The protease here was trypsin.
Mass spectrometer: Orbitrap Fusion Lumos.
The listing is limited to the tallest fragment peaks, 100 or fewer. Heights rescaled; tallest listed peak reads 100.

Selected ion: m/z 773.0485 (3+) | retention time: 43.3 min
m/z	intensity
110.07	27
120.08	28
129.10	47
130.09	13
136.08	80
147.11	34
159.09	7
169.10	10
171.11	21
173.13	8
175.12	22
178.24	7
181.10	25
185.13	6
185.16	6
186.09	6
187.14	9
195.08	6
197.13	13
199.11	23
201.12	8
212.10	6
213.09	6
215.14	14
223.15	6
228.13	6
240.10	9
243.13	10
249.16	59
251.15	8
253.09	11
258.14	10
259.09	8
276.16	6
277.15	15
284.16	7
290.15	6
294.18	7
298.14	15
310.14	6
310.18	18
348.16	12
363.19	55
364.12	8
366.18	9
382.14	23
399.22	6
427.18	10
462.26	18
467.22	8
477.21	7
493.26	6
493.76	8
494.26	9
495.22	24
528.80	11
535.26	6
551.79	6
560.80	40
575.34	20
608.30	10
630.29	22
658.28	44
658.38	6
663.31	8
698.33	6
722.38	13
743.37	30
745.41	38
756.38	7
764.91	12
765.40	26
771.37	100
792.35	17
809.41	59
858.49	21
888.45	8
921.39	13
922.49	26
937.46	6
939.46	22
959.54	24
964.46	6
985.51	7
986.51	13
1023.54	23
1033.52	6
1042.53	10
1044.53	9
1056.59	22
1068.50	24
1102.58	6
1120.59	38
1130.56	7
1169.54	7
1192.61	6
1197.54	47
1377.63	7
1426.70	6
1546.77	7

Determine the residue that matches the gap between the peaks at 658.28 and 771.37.
Measured gap 113.09 versus residue mass 113.08: a match to leucine or isoleucine (L/I).

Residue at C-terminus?
K (lysine).

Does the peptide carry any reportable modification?
Yes, modified as follows: oxidation on M15.

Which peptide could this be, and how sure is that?
YIEDHLPAEEPTLSM[Oxidation]LVSEK (confidence 99%)

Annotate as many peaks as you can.
  110.07 imm H
  129.10 y1-18
  130.09 y1-17
  136.08 imm Y
  147.11 y1
  169.10 PA internal
  171.11 PT-28 internal
  173.13 LS-28 internal
  181.10 PT-18 internal
  187.14 TL-28 internal
  197.13 TL-18 internal
  199.11 PT internal
  201.12 LS internal
  215.14 TL internal
  223.15 HL-28 internal
  243.13 IE internal
  249.16 a2
  251.15 HL internal
  253.09 DH internal
  258.14 y2-18
  259.09 EE internal
  276.16 y2
  277.15 b2
  298.14 PAE internal
  348.16 LSM[Oxidation] internal
  363.19 y3
  364.12 EDH-18 internal
  366.18 DHL internal
  382.14 EDH internal
  399.22 PTLS internal
  427.18 PAEE internal
  462.26 y4
  495.22 IEDH internal
  528.80 y10-64^2
  551.79 y10-18^2
  560.80 y10^2
  575.34 y5
  630.29 a5
  658.28 b5
  658.38 y6-64
  722.38 y6
  743.37 a6
  745.41 y7-64
  771.37 b6
  809.41 y7
  858.49 y8-64
  922.49 y8
  939.46 b8
  959.54 y9-64
  1023.54 y9
  1056.59 y10-64
  1068.50 b9
  1102.58 y10-18
  1120.59 y10
  1169.54 a10
  1197.54 b10
  1377.63 b12-18
  1546.77 y14

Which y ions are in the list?
y1, y2, y3, y4, y5, y6, y7, y8, y9, y10 and y14.

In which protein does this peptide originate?
4-hydroxythreonine-4-phosphate dehydrogenase (CTI18_00200, A0A246ET12), residues 138 to 157; the same sequence is also encoded elsewhere (other genes: 7).